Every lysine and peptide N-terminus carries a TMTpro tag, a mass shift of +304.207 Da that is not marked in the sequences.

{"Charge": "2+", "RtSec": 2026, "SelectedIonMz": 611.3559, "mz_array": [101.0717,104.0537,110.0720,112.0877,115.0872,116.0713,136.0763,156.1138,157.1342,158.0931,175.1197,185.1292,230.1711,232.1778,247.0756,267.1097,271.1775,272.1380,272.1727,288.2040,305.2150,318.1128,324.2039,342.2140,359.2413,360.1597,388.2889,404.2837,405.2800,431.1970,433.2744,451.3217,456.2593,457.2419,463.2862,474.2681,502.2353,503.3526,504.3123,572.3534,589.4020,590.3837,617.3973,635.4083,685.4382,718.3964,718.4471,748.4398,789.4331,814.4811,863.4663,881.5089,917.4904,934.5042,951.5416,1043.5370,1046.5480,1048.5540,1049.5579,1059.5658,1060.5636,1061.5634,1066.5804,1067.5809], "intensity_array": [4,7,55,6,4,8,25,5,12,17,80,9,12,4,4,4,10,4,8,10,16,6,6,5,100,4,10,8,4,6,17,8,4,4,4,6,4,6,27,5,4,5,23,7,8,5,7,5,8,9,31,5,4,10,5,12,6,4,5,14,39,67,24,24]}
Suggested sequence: QALMDAIR - 99%
Chemical formula: C46[13C]7H93N13[15N]2O15S; Calculated monoisotopic mass: 1220.6872 Da; Matched intensity: 51%; Cleavages seen: 7 of 7; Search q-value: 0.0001; Protein: Protein cordon-bleu (Cobl, Q5NBX1); Order taken from the database: none
Fragment annotation:
101.0717	Imm-Q
104.0537	Imm-M
112.0877	Imm-R-NH3
157.1342	int AL-CO
158.0931	y1-NH3
175.1197	y1
185.1292	int AL
247.0756	int MD
271.1775	y2-NH3
288.2040	y2
305.2150	whole tag
318.1128	int MDA
342.2140	y3-NH3
359.2413	y3
360.1597	int LMD
405.2800	a1
431.1970	int ALMD
433.2744	b1
456.2593	y4-H2O
457.2419	y4-NH3
474.2681	y4
504.3123	b2
589.4020	a3
617.3973	b3
718.3964	y6
748.4398	b4
789.4331	y7
863.4663	b5
934.5042	b6
Apparently also in the isolation window: VVSQYHELVVQAR, 3+, precursor 611.35. Ions: b2 503.3526, y5 572.3534, b3 590.3837, y6 685.4382, b4 718.4471, y7 814.4811, b5 881.5089, y8 951.5416

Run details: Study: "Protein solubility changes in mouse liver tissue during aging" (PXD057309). The biological material was derived from Mus musculus. Recorded for this sample: run type: fraction series; material: liver; fraction: 48. Peptides were generated by digestion with trypsin. Instrument: Orbitrap Exploris 480 (fragmentation by HCD).